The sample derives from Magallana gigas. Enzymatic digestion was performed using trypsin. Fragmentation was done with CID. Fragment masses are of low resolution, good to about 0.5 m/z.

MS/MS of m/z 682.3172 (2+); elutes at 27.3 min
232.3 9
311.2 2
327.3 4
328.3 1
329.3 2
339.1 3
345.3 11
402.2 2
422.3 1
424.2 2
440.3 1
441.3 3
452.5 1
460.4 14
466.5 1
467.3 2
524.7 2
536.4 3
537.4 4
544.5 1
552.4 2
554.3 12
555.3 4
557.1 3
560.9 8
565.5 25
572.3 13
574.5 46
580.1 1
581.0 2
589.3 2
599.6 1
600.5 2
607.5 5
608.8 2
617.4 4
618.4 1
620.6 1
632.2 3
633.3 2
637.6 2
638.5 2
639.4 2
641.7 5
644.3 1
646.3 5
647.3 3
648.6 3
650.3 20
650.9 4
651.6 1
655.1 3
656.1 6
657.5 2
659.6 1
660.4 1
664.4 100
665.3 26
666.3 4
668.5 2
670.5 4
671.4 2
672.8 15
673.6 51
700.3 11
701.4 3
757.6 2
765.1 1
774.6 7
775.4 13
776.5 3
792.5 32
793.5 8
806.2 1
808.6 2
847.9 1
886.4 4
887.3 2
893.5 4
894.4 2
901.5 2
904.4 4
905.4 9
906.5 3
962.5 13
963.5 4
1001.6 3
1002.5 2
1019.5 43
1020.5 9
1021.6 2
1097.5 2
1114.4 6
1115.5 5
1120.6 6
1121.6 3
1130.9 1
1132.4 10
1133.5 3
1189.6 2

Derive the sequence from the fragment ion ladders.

The precursor sits at m/z 682.3172 with charge 2+, so the neutral mass is 1362.620 Da.

y ladder (C-terminus first), start = water + proton (19.018):
y2 232.3: +213.3 = possibly G + R, or N + V
y4 460.4: +228.1 = possibly D + L/I, or E + V, or M + P, or N + N
y5 607.5: +147.1 = tentatively F, or M(+15.99)
y6 664.4: +56.9 = G
y7 792.5: +128.1 = K/Q
y8 905.4: +112.9 = L/I
y9 962.5: +57.1 = G
y10 1019.5: +57.0 = G
How far from the last y ion to MH+? 344.1 = a stretch of undetermined residues

Series: b; read from: N-terminus; start: a proton (1.007):
b? 402.2: +401.2 = a stretch of undetermined residues
b? 572.3: +170.1 = possibly A + V, or G + L/I
b? 700.3: +128.0 = K/Q
b? 904.4: +204.1 = possibly C + T, or F + G, or G + M(+15.99)
b? 1132.4: +228.0 = possibly D + L/I, or E + V, or M + P, or N + N
b? 1189.6: +57.2 = G
From the last b ion up to MH+ less water: 156.0 = R

Reading, N- to C-terminus: {344.1}GGL(K/Q)G{147.1}{228.0}GR (unresolved stretches are given as masses). Any L could be I.

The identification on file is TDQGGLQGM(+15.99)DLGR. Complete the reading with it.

Gap 344.1 -> TDQ (344.133)
Gap 147.1 -> M(+15.99) (147.035)
Gap 228.0 -> DL (228.111)
Total: 1362.620 Da calculated, 1362.620 Da from the precursor.

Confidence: firm
Fragment ions:
232.3: y2
460.4: y4
607.5: y5
664.4: y6
792.5: y7
905.4: y8
962.5: y9
1019.5: y10
574.5: y11^2+
402.2: b4
572.3: b6
700.3: b7
904.4: b9
1132.4: b11
1189.6: b12
646.3: y6-H2O
774.6: y7-H2O
775.4: y7-NH3
565.5: y11-H2O^2+
441.3: b5-H2O
554.3: b6-H2O
886.4: b9-H2O
345.3: y3 or b3
673.6: precursor-H2O^2+
665.3: y6 13C
701.4: b7 13C
776.5: y7-NH3 13C
793.5: y7 13C
906.5: y8 13C
963.5: y9 13C
1020.5: y10 13C
1133.5: b11 13C